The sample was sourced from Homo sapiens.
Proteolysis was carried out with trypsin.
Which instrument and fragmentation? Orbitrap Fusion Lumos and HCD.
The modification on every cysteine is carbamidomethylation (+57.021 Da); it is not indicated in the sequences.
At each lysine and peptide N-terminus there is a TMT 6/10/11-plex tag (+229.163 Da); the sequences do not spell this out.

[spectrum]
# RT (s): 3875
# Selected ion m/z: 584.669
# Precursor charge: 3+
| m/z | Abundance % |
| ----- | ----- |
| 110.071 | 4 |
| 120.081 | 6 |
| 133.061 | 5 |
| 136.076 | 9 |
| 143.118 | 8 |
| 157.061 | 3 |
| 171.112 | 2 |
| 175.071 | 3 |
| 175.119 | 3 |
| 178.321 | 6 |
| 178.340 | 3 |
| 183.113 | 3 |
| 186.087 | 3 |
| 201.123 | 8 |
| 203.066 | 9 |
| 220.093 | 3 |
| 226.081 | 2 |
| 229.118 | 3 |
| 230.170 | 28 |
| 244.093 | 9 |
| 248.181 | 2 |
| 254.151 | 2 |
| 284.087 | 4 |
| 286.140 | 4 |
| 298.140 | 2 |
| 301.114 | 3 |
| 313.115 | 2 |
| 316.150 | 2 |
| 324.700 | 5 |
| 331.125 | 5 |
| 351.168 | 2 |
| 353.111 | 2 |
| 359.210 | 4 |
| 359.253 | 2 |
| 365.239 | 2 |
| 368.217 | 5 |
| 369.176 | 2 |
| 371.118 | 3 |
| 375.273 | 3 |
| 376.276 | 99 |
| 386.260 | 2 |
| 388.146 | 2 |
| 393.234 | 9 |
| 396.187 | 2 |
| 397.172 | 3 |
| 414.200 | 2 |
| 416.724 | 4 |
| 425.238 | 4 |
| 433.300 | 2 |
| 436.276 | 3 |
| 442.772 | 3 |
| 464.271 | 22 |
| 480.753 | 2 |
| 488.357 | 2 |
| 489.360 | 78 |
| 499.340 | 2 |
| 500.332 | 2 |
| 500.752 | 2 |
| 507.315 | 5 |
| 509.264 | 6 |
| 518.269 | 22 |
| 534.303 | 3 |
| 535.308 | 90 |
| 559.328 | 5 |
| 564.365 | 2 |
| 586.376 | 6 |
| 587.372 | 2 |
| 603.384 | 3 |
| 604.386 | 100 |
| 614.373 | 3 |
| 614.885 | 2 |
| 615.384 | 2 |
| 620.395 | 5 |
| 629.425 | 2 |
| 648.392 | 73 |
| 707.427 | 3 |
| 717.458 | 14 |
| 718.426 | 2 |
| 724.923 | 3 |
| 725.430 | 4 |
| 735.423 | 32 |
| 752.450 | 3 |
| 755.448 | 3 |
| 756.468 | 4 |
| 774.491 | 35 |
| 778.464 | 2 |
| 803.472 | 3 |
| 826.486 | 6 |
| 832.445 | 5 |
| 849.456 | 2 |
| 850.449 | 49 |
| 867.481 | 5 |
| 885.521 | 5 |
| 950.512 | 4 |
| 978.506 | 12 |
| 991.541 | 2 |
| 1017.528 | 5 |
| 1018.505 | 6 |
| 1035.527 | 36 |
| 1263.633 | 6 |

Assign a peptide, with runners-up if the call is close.
YAALSDQGLDIK
Confidence in the match: secure, 99%

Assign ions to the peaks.
604.386 y3, 376.276 y1, 535.308 b3, 489.360 y2, 648.392 b4, 850.449 b6, 1035.527 b8, 774.491 y5, 735.423 b5, 230.170 intact tag, 464.271 b2, 978.506 b7, 203.066 int(SD), 244.093 int(DQ), 393.234 b1, 136.076 immonium Y, 201.123 int(LS), 143.118 int(GL-CO), 586.376 y3-H2O, 1263.633 b10, 1018.505 b8-NH3, 507.315 a3, 620.395 a4, 1017.528 b8-H2O, 832.445 b6-H2O, 331.125 int(SDQ), 885.521 y6-NH3, 950.512 a7, 286.140 int(GLD), 707.427 a5, 186.087 int(QG), 229.118 int(LD), 175.071 int(SD-CO), 301.114 int(DQG), 183.113 int(LS-H2O), 442.772 y6-H2O++, 436.276 a2, 313.115 int(SDQ-H2O), 359.253 y1-NH3, 171.112 int(GL), 388.146 int(SDQG), 365.239 a1, 298.140 int(LSD-H2O), 414.200 int(DQGL), 316.150 int(LSD)

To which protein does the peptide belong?
Palladin (PALLD, Q8WX93), residues 1348 to 1359.

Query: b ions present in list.
b1, b2, b3, b4, b5, b6, b7, b8 and b10.

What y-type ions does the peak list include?
y1, y2, y3 and y5.

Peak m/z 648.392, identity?
m/z 648.392 is b4: the first 4 residues (YAAL), charge 1+.